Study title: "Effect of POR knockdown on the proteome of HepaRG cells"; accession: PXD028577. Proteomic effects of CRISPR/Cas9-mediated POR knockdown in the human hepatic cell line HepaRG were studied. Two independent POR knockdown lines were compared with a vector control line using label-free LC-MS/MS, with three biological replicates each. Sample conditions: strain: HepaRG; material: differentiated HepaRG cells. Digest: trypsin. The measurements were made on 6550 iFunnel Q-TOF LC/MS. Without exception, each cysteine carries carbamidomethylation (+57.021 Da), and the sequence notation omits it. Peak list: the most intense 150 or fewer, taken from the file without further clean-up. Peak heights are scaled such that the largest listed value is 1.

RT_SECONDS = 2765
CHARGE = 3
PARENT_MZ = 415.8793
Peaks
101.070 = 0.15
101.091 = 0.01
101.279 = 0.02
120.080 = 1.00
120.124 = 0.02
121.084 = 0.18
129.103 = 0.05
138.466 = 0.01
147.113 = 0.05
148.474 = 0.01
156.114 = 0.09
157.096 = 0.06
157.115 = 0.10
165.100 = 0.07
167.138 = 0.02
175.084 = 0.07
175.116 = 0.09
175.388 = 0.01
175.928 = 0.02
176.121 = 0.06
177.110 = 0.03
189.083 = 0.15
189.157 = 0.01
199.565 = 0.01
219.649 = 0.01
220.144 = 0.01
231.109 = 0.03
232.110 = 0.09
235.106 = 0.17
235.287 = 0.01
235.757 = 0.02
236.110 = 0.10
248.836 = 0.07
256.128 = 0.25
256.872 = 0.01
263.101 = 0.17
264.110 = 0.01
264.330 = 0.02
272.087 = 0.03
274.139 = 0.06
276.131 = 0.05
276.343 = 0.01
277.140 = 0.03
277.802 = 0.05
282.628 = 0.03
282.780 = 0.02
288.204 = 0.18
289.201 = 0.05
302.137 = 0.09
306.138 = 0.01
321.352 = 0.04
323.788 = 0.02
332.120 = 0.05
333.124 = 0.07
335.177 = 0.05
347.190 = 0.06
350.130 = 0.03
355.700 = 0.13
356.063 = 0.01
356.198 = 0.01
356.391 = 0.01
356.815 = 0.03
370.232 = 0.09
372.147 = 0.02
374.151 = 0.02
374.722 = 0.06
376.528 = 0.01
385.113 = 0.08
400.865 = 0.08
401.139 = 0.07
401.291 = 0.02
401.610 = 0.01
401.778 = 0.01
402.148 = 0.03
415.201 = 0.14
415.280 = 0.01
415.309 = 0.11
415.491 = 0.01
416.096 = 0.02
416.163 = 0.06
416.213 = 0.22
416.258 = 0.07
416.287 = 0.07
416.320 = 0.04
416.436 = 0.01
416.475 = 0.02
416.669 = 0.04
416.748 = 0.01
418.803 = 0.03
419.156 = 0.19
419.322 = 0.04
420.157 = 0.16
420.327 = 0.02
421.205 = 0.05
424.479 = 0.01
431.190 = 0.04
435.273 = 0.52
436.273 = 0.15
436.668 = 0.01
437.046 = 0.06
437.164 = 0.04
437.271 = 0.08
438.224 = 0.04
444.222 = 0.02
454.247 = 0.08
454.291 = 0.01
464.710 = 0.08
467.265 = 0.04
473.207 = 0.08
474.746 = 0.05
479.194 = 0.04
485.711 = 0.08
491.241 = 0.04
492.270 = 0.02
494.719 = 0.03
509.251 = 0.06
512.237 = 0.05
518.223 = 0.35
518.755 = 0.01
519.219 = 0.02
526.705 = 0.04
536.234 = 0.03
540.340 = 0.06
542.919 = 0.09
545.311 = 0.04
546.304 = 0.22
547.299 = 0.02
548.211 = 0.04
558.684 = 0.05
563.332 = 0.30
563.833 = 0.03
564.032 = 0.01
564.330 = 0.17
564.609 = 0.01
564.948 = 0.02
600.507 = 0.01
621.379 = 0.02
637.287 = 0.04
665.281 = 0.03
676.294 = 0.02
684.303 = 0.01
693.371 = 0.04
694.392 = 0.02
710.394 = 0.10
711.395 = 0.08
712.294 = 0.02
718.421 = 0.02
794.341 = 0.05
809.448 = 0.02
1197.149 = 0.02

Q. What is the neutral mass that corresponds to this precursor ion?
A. 1244.616 Da, the result of (m/z minus 1.00728) times 3.

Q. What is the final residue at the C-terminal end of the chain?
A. Arginine, i.e. R.

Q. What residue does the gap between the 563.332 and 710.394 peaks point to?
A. Subtraction gives 147.062, which matches the residue mass of phenylalanine (F) (147.068).

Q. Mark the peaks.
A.
- y1, 175.116
- y2, 288.204
- y3, 435.273
- y4, 563.332
- y5, 710.394
- y5^2+, 355.700
- y6, 809.448
- y8^2+, 492.270
- b2, 263.101
- b3, 350.130
- b4, 437.164
- b5, 536.234
- y4-NH3, 546.304
- y5-NH3, 693.371
- y5-NH3^2+, 347.190
- b3-H2O, 332.120
- b4-H2O, 419.156
- b5-H2O, 518.223
- b6-H2O, 665.281
- b7-NH3, 794.341
- a2, 235.106
- internal SSV-H2O, 256.128
- internal SSV, 274.139
- internal FQ, 276.131
- internal FSSV, 421.205
- Imm-Q, 101.070
- Imm-F, 120.080
- Imm-F isotope, 121.084
- y5^2+ isotope, 356.198
- y3 isotope, 436.273
- y5 isotope, 711.395

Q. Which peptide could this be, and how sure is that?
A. DFSSVFQFLR
Confidence: high